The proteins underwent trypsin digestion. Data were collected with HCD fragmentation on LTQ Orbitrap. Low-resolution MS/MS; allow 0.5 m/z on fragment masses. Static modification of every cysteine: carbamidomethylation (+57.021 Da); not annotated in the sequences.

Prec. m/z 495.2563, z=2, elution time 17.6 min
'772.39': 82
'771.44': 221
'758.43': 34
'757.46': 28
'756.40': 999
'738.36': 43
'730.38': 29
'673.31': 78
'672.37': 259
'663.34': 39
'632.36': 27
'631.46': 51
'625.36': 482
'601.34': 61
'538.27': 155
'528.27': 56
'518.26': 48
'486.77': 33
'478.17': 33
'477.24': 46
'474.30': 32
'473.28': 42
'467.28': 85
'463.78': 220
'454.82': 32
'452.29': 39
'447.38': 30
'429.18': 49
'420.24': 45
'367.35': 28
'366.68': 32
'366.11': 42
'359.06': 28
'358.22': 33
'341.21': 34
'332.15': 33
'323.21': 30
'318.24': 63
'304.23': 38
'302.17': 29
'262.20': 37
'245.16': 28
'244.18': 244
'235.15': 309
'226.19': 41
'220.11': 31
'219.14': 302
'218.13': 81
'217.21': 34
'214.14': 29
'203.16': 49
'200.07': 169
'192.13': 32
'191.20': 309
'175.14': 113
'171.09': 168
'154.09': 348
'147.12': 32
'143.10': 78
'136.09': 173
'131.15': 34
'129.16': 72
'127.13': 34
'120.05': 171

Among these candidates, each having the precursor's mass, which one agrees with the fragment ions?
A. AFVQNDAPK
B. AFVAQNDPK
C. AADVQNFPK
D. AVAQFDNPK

Candidate B: AFVAQNDPK. Matched ions (b and y): 6 for A, 10 for B, 4 for C and 6 for D.

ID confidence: very strong
Fragment ions:
120.05 immonium F
129.16 y1-H2O
147.12 y1
191.20 a2
219.14 b2
226.19 y2-H2O
244.18 y2
318.24 b3
341.21 y3-H2O
473.28 y4
601.34 y5
631.46 b6
632.36 b6 iso1
672.37 y6
673.31 y6 iso1
771.44 y7
772.39 y7 iso1